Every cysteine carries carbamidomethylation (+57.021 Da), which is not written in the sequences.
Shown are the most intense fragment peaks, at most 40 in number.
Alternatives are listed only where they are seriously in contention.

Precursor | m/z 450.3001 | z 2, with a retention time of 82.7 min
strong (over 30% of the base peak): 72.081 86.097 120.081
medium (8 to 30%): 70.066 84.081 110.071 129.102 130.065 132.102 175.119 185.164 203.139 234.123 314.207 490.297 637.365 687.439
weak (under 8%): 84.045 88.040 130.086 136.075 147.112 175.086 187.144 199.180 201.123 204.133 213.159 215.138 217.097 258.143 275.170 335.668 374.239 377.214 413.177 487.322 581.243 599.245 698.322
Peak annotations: 147.112 is y1+; 275.170 is y2+; 374.239 is y3+; 487.322 is y4+; 687.439 is y6+; 213.159 is b2+; 129.102 is y1-H2O+; 130.086 is y1-NH3+; 258.143 is y2-NH3+; 185.164 is a2+; 201.123 is int LS; 314.207 is int LSL; 72.081 is immonium V; 84.045 is immonium Q-NH3; 84.081 is immonium K-NH3; 86.097 is immonium L/I
Best hit: VLSLLVQK, 0.99
Formula: C42H78N10O11; Monoisotopic mass: 898.5852 Da; Matched intensity: 53%; Cleavages seen: 5 of 7; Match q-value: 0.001; From protein: Protein zer-1 homolog (Zer1, Q80ZJ6); Taxon: Mus musculus; Neutral mass: 898.586 Da; Order taken from the database: V1-L2, S3-L4

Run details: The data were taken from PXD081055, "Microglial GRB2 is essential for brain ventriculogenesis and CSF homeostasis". The sample was prepared from Mus musculus. enzyme=trypsin. The instrument was Q Exactive Plus, and the fragmentation method was HCD.